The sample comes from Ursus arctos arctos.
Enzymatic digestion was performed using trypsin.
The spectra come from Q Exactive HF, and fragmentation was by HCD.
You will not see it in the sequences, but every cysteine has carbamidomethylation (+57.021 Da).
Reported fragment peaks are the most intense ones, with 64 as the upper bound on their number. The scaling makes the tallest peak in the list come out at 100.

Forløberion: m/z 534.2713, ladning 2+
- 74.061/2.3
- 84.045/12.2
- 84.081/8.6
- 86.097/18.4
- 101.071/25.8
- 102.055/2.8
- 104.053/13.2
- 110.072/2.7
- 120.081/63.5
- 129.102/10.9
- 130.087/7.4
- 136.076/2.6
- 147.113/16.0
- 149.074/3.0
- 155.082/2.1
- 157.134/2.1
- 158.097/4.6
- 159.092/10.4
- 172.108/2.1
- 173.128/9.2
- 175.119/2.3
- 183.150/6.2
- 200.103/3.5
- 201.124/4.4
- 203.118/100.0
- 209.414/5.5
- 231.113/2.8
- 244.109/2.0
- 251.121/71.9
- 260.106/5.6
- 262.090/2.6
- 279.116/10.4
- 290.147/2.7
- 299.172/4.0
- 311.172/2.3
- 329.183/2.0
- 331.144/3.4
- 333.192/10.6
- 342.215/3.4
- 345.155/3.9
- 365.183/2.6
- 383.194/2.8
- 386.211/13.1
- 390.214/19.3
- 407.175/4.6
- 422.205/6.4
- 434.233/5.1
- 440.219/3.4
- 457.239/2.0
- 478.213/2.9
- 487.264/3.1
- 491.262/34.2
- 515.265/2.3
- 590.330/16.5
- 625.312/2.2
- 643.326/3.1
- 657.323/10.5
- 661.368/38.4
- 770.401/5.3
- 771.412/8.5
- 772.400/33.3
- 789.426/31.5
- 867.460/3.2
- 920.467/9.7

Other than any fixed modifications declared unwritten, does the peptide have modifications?
The answer is no.

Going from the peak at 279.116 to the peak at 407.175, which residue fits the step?
gap=128.059; residue=glutamine (Q); residue mass=128.059

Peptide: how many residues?
It contains 9 residues.

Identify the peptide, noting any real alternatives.
* FMQAVTGWK | 99%

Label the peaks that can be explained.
{"74.061": "immonium T", "84.045": "immonium Q-NH3", "84.081": "immonium K-NH3", "101.071": "immonium Q", "104.053": "immonium M", "120.081": "immonium F", "129.102": "y1-H2O", "130.087": "y1-NH3", "147.113": "y1", "159.092": "immonium W", "172.108": "internal-QA-CO", "173.128": "internal-VT-CO", "200.103": "internal-QA", "201.124": "internal-VT", "244.109": "internal-GW", "251.121": "a2", "260.106": "internal-MQ", "279.116": "b2", "299.172": "internal-QAV", "329.183": "internal-AVTG", "331.144": "internal-MQA", "333.192": "y2", "345.155": "internal-TGW", "386.211": "y7-H2O^2", "390.214": "y3", "407.175": "b3", "478.213": "b4", "491.262": "y4", "590.330": "y5", "661.368": "y6", "771.412": "y7-H2O", "772.400": "y7-NH3", "789.426": "y7", "920.467": "y8"}

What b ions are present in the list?
b2, b3 and b4.